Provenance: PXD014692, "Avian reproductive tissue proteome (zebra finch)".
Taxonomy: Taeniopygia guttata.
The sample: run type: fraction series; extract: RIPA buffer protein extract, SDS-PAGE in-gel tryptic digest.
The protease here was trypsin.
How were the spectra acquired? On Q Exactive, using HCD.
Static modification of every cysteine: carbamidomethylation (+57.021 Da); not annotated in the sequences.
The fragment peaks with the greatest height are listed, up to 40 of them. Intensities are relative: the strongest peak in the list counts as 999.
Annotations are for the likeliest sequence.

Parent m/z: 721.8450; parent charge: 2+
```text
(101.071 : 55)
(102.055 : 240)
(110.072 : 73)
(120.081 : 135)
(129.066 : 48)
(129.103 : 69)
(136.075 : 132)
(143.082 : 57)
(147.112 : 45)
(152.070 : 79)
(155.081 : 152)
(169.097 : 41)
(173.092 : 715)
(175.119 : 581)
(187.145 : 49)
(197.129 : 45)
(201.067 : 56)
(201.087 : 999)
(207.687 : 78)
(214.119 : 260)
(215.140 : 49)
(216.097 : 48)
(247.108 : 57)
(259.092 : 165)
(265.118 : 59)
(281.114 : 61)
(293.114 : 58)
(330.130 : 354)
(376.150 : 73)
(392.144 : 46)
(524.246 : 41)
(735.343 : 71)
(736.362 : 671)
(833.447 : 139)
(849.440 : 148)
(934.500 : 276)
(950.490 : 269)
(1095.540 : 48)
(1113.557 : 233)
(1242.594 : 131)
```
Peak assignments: 102.055 (Imm-E), 136.075 (Imm-Y), 173.092 (a2+), 175.119 (y1+), 187.145 (internal-TL-CO), 197.129 (internal-TL-H2O), 201.087 (b2+), 215.140 (internal-TL), 247.108 (internal-YT-H2O), 259.092 (internal-EE), 265.118 (internal-YT), 293.114 (internal-EY), 330.130 (b3+), 524.246 (y4+), 736.362 (y6+), 849.440 (y7+), 950.490 (y8+), 1095.540 (y9-H2O+), 1113.557 (y9+), 1242.594 (y10+)
Likeliest peptide: AEEYTLP(+15.99)VYADR 75%